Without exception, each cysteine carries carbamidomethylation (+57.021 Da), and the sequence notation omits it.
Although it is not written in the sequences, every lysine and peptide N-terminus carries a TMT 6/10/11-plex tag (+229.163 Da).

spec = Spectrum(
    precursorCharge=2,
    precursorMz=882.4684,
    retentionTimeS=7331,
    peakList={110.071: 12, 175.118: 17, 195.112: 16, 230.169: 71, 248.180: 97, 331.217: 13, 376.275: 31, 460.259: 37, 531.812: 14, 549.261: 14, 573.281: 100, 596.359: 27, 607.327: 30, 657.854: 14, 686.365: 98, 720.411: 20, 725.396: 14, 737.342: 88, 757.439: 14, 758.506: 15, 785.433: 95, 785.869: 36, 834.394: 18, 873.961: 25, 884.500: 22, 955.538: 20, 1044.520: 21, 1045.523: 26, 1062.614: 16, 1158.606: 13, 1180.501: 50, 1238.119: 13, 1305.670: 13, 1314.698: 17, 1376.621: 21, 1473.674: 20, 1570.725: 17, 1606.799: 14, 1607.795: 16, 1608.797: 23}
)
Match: TEFISTMEGYK (prob. 0.99)
PTMs: only the fixed ones; Calculated mass: 1762.9217 Da; Precursor mass error: +0.3 ppm; Matched intensity: 23%; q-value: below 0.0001; Observed mass: 1762.922 Da
Fragment annotation:
376.275	y(1)
596.359	y(3)
725.396	y(4)
1044.520	y(7)
331.217	b(1)
460.259	b(2)
607.327	b(3)
720.411	b(4)
230.169	cleaved tag
1045.523	y(7) M+1

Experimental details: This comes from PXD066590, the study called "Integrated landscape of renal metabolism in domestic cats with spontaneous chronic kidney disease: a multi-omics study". Material from Felis catus was analysed. Experimental condition: material: kidney cortex. The protease used was trypsin. Source instrument: Orbitrap Fusion Lumos.